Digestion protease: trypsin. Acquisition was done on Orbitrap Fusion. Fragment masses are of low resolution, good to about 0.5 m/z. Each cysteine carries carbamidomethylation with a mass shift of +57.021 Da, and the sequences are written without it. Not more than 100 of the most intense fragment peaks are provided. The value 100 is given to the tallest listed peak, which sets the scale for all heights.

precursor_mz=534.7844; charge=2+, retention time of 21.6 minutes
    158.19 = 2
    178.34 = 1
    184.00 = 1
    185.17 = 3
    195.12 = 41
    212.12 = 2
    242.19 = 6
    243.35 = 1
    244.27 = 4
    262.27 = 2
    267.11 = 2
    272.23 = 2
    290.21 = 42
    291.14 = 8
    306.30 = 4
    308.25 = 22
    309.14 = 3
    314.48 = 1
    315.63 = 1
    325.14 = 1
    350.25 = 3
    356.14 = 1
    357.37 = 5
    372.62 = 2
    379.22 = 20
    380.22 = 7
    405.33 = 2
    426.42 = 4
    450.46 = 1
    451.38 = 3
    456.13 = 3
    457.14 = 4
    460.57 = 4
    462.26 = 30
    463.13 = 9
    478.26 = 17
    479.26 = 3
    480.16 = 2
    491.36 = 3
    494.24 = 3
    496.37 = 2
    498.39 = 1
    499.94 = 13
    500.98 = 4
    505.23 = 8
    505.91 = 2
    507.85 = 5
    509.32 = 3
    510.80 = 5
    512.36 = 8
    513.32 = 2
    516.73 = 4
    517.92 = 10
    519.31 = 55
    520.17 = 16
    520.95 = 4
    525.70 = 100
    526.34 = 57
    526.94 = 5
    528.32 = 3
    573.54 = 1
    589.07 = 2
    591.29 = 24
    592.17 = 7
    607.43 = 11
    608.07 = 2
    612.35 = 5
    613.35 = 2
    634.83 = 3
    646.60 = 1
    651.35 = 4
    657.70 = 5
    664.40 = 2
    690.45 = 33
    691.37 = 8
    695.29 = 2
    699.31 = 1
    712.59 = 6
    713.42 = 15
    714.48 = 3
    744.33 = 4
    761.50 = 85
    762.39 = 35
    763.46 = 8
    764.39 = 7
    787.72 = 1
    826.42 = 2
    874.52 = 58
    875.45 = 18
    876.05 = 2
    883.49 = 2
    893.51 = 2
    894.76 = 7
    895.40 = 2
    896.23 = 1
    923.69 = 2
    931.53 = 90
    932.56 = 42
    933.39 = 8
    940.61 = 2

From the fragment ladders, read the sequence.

With a charge of 2+, the precursor at m/z 534.7844 amounts to 1067.554 Da as a neutral molecule.

y ladder as read from the C-terminus, with water plus a proton (19.018) as the base:
y2 306.30: +287.28 = a gap, perhaps M + R, or T + W
y(n) 462.26: +155.96 = a gap, perhaps R, or G + V
y(n) 591.29: +129.03 = E
y(n) 690.45: +99.16 = V
y(n) 761.50: +71.05 = A
y(n) 874.52: +113.02 = L/I
y(n) 931.53: +57.01 = G
Gap from the last y ion to MH+: 137.03 = H

b ions: N-terminus first, starting mass one proton (1.007):
b2 195.12: +194.11 = a gap, perhaps G + H, or P + P
b3 308.25: +113.13 = L/I
b4 379.22: +70.97 = A
b5 478.26: +99.04 = V
b6 607.43: +129.17 = E
b(n) 763.46: +156.03 = a gap, perhaps R, or G + V
The last b ion falls 287.09 short of MH+ minus water, which corresponds to a gap, perhaps M + R, or T + W

That gives HGLAVE(156.03 Da)(287.28 Da); these steps do not settle the rest. Mass does not tell L from I, so L stands for either.

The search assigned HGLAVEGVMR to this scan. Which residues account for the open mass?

156.03: GV, 156.090 by calculation
287.28: MR, 287.142 by calculation
Calculated mass 1067.555 Da; observed 1067.554 Da.

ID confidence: high, 99%
Peak labels:
158.19 → y1-NH3
195.12 → b2
290.21 → b3-H2O
306.30 → y2
308.25 → b3
379.22 → b4
380.22 → b4 iso1
462.26 → y4
463.13 → y4 iso1
478.26 → b5
479.26 → b5 iso1
525.70 → parent-H2O^2
591.29 → y5
592.17 → y5 iso1
607.43 → b6
690.45 → y6
691.37 → y6 iso1
761.50 → y7
762.39 → y7 iso1
763.46 → b8
874.52 → y8
875.45 → y8 iso1
931.53 → y9
932.56 → y9 iso1